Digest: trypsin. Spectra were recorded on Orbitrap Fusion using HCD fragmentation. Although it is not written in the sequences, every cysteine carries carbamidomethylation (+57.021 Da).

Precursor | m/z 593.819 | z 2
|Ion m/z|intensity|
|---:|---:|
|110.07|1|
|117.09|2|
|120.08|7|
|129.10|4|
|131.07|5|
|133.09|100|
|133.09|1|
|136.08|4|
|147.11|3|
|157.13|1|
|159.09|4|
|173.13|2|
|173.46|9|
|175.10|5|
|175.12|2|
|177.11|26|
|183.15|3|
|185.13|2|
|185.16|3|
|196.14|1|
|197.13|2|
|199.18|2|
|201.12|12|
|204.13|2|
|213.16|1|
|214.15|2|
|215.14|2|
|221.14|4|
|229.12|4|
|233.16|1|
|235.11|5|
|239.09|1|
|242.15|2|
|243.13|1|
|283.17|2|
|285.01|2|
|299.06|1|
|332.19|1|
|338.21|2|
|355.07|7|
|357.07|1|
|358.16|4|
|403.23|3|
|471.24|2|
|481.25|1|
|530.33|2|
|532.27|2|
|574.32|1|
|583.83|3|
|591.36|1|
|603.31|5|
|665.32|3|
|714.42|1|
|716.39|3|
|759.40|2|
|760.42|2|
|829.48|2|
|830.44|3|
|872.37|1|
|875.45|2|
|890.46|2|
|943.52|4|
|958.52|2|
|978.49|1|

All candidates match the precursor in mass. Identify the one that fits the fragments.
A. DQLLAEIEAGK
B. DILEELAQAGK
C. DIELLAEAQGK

Which one? C, DIELLAEAQGK.

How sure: 0.99
Assigned peaks: {"y1-H2O": 129.10, "y1": 147.11, "a2": 201.12, "y2": 204.13, "b2": 229.12, "y3": 332.19, "b3": 358.16, "y4": 403.23, "b4": 471.24, "y5": 532.27, "y6": 603.31, "y7": 716.39, "y8": 829.48, "y9": 958.52}